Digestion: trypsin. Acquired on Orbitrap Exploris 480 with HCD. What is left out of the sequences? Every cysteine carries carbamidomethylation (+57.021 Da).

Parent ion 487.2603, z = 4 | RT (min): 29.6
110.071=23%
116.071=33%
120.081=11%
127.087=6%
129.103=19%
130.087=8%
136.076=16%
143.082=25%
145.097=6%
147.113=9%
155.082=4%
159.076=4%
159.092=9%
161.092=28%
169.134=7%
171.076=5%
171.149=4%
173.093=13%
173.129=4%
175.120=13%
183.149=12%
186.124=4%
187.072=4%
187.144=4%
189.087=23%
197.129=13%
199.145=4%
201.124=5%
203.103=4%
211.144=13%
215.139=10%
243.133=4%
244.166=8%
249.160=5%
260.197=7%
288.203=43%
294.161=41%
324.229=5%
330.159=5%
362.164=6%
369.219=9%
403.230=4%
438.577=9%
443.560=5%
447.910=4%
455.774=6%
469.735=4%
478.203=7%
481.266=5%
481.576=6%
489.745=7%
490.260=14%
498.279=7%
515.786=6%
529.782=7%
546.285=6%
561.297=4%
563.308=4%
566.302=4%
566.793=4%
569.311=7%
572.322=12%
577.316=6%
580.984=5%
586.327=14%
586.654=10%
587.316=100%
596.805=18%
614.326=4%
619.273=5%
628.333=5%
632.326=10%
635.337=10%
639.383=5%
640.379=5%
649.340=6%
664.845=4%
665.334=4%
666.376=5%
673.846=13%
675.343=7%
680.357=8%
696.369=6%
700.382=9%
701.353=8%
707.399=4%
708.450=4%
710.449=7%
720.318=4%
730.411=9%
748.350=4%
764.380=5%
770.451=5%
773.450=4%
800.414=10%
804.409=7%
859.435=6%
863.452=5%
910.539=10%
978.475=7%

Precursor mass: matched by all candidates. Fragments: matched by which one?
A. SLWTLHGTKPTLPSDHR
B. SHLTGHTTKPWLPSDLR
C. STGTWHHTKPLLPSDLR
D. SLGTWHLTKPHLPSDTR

C, namely STGTWHHTKPLLPSDLR.

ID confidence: 0.99
Identified fragments: 175.120 (y1), 288.203 (y2), 403.230 (y3), 490.260 (y4), 587.316 (y5), 294.161 (y5(2+)), 910.539 (y8), 455.774 (y8(2+)), 707.399 (y12(2+)), 586.654 (y15(3+)), 189.087 (b2), 680.357 (b12(2+)), 569.311 (y5-18), 171.076 (b2-18), 161.092 (a2), 324.229 (int. PLL), 110.071 (immonium H), 159.092 (immonium W)